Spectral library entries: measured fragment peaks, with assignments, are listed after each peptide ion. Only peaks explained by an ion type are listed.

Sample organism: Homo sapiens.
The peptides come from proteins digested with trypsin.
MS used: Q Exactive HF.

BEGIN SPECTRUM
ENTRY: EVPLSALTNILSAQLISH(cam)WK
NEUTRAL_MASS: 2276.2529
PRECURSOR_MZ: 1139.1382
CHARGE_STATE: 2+
159.092=1326 [Imm-W], 183.150=7769 [internal PL-CO], 201.124=4395 [a(2)], 211.145=3306 [internal PL], 215.141=1260 [internal LT]
229.119=1439 [b(2)], 282.120=2549 [internal SH(cam)], 298.177=4976 [a(3)], 308.162=1168 [b(3)-H2O], 333.193=1603 [y(2)]
369.214=5854 [internal PLSA], 400.220=1359 [internal ALTN], 442.266=1492 [internal LTNI], 468.199=1711 [internal SH(cam)W], 482.299=2842 [internal PLSAL]
527.273=4255 [y(3)], 579.315=1630 [b(6)-H2O], 583.346=1195 [internal PLSALT], 611.339=1113 [y(10)-H2O^2+], 614.306=7241 [y(4)]
727.389=3296 [y(5)], 840.473=2074 [y(6)], 907.498=1703 [b(9)-H2O], 951.500=1088 [y(7)-NH3], 968.531=1830 [y(7)]
1025.081=1909 [y(18)^2+], 1039.571=2773 [y(8)], 1126.603=8037 [y(9)], 1239.685=10000 [y(10)], 1352.760=2346 [y(11)]
1353.767=2413 [y(11) isotope], 1466.804=2622 [y(12)], 1467.809=3037 [y(12) isotope], 1567.858=4985 [y(13)], 1568.872=5640 [y(13) isotope]
1680.933=3076 [y(14)], 1839.025=2058 [y(16)]
END SPECTRUM
Probability: 0.90